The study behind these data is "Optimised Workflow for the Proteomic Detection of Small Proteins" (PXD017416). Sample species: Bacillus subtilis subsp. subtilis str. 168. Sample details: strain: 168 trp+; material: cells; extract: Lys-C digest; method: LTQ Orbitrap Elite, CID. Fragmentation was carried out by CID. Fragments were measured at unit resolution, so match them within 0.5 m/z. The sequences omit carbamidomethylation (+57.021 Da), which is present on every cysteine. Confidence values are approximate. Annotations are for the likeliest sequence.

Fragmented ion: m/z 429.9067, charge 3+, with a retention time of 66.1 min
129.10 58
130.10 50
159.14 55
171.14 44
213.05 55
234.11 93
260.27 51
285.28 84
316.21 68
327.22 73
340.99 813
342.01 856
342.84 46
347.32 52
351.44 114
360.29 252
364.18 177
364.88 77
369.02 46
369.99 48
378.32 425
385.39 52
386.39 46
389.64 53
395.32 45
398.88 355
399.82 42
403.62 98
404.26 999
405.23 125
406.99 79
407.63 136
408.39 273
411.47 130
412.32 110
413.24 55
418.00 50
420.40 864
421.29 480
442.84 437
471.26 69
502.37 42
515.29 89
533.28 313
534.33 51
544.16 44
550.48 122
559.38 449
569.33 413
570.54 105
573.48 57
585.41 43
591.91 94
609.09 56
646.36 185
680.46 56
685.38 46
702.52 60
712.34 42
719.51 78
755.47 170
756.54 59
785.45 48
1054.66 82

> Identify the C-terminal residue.
Serine, written S.

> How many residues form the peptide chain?
11 residues long.

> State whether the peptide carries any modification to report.
No, there is none to report.

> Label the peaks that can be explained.
159.14 is immonium W, 171.14 is b2, 234.11 is y2, 285.28 is b5^2, 327.22 is b3, 347.32 is y3, 351.44 is y6-H2O^2, 360.29 is y6^2, 378.32 is b6^2, 404.26 is y4, 405.23 is y4 13C, 442.84 is b7^2, 471.26 is b8^2, 515.29 is y5-H2O, 533.28 is y5, 534.33 is y5 13C, 550.48 is y9-H2O^2, 559.38 is y9^2, 569.33 is b5, 591.91 is b10^2, 609.09 is y10^2, 719.51 is y6, 755.47 is b6, 756.54 is b6 13C, 1054.66 is b9

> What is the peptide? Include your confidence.
AVRLEWEGIKS
Assignment confidence: 99%

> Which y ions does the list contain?
y2, y3, y4, y5, y6, y9 and y10.

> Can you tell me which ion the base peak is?
It is y4 at m/z 404.26: the last 4 residues (GIKS), charge 1+.

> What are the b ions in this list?
b2, b3, b5, b6, b7, b8, b9 and b10.

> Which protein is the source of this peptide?
Orotidine 5'-phosphate decarboxylase (pyrF, P25971), residues 229 to 239.